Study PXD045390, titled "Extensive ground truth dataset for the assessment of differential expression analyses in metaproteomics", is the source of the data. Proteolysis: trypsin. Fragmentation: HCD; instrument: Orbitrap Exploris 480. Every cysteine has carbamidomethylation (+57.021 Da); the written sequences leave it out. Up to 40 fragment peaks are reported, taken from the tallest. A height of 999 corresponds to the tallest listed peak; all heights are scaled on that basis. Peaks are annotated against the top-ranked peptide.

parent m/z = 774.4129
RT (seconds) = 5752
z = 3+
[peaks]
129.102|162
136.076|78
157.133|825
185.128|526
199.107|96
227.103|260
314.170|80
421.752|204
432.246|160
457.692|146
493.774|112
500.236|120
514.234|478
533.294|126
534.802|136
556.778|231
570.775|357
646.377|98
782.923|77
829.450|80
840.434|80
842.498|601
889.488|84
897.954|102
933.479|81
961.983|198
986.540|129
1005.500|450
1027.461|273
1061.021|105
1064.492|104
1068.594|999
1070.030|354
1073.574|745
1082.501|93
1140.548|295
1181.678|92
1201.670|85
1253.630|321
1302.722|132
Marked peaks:
* 432.246 = y4+
* 533.294 = y5+
* 646.377 = y6+
* 842.498 = y8+
* 421.752 = y8++
* 1068.594 = y10+
* 534.802 = y10++
* 1181.678 = y11+
* 514.234 = b5+
* 1027.461 = b9+
* 1140.548 = b10+
* 570.775 = b10++
* 1253.630 = b11+
* 129.102 = y1-H2O+
* 199.107 = internal-TP
* 227.103 = internal-PE
Peptide: LPDGMRDNQILPEPVITPTSK
Reliability: 90%
Precursor mass error: +3.1 ppm
Share of listed intensity explained: 48%
Neutral mass: 2320.217 Da
Looks chimeric with: ALESGADDYVTKPFGINELGAR (3+), giving b2+ 185.128, b3+ 314.170, y8+ 829.450, y10+ 1073.574, y11+ 1201.670, y12+ 1302.722